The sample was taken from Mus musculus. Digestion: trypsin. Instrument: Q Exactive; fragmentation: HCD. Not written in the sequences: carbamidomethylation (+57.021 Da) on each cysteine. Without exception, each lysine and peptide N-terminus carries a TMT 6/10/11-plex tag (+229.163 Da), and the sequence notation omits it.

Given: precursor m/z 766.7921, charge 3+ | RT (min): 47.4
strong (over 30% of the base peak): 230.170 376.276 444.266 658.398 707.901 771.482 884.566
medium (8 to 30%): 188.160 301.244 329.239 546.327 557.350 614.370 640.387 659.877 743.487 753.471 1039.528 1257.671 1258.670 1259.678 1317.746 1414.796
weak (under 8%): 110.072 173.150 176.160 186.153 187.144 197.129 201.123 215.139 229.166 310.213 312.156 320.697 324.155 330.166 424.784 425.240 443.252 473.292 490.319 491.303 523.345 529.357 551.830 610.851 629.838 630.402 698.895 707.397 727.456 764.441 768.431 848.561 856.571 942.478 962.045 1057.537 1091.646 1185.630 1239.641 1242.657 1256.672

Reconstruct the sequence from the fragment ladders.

The precursor is at m/z 766.7921, its charge is 3+, and its neutral mass is 2297.354 Da.

Here is the y series, read from the C-terminus and starting from water plus a proton (19.018):
y1 376.276: +357.258 = K(+229.16)
y2 491.303: +115.027 = D
y3 848.561: +357.258 = K(+229.16)
y5 1091.646: +243.085 = possibly D + Q, or E + N, or G + W (order not shown)
y7 1317.746: +226.100 = possibly E + P (order not shown)
y8 1414.796: +97.050 = P
Going from the last y ion to the whole peptide (MH+): 883.57 = a stretch of undetermined residues

Starting from a proton (1.007), the b series reads from the N-terminus:
b1 329.239: +328.232 = V with the terminal +229.16
b2 444.266: +115.027 = D
b3 557.350: +113.084 = L/I
b4 658.398: +101.048 = T
b5 771.482: +113.084 = L/I
b6 884.566: +113.084 = L/I

Putting the steps together: VDLTLLP{226.100}{243.085}KDK. This is not a full sequence. L = Leu or Ile.

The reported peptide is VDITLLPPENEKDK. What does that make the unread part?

PE weighs 226.095, for the gap of 226.100.
NE weighs 243.086, for the gap of 243.085.
Calculated mass 2297.345 Da; observed 2297.354 Da.

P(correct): 0.99
Fragment annotation:
187.144,int IT-CO
197.129,int IT-H2O
215.139,int IT
230.170,tag ion
301.244,a1
312.156,int DIT-H2O
324.155,int PPE
329.239,b1
330.166,int DIT
376.276,y1
424.784,y3²⁺
443.252,int DITL
444.266,b2
473.292,y2-H2O
491.303,y2
529.357,a3
546.327,y5²⁺
557.350,b3
610.851,y6²⁺
630.402,a4
640.387,b4-H2O
658.398,b4
698.895,y8-H2O²⁺
707.901,y8²⁺
743.487,a5
753.471,b5-H2O
764.441,y9²⁺
771.482,b5
848.561,y3
856.571,a6
884.566,b6
942.478,int PENEKD
962.045,b13²⁺
1091.646,y5
1317.746,y7
1414.796,y8